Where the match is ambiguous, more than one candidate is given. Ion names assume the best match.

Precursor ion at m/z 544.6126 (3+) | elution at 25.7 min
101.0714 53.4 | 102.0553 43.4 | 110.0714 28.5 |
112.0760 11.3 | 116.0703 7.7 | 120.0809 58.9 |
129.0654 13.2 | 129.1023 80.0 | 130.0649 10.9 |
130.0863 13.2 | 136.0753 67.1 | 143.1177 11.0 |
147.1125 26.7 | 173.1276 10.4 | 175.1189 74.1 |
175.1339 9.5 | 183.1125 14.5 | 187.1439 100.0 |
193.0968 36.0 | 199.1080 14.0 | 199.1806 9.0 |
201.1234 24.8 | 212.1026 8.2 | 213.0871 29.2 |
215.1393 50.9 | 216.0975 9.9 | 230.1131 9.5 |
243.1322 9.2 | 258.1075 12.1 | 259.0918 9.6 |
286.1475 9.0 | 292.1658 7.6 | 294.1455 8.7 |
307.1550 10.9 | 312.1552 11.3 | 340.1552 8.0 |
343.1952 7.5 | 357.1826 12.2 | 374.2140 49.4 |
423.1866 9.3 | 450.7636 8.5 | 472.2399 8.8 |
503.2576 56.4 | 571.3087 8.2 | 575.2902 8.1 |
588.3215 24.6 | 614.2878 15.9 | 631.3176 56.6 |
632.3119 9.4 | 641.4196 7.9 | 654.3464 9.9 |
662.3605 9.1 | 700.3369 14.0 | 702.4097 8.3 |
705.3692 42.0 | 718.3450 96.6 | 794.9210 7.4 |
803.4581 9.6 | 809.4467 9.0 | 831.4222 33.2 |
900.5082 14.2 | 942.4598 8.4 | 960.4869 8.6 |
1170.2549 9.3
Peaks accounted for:
  175.1189 y1
  374.2140 y3
  503.2576 y4
  631.3176 y5
  718.3450 y6
  831.4222 y7
  215.1393 b2
  343.1952 b3
  472.2399 b4
  571.3087 b5
  286.1475 y2-NH3
  614.2878 y5-NH3
  307.1550 y5-H2O^2
  700.3369 y6-H2O
  942.4598 y8-H2O
  654.3464 b6-H2O
  187.1439 a2
  173.1276 internal VT-CO
  183.1125 internal VT-H2O
  201.1234 internal VT
  216.0975 internal SQ
  230.1131 internal QE-CO
  243.1322 internal Q[Deamidated]L
  258.1075 internal QE
  101.0714 imm Q
  102.0553 imm E
Possible identities:
#1 TLQEVTQ[Deamidated]LSQEAQR (prob. 99%)
Modified residues: deamidation on Q7
Calculated monoisotopic mass: 1630.8162 Da
Matched intensity: 54%
Neutral mass: 1630.816 Da

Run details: The sample analysed here came from Homo sapiens. Part of the Human Proteome Project chromosome-centric effort to find missing proteins in ejaculated human spermatozoa. Sperm proteins were fractionated and analysed by shotgun LC-MS/MS, with candidate missing proteins validated by targeted LC-SRM and antibody-based methods. Enzymatic digestion was performed using trypsin. The peptide ions were fragmented by HCD.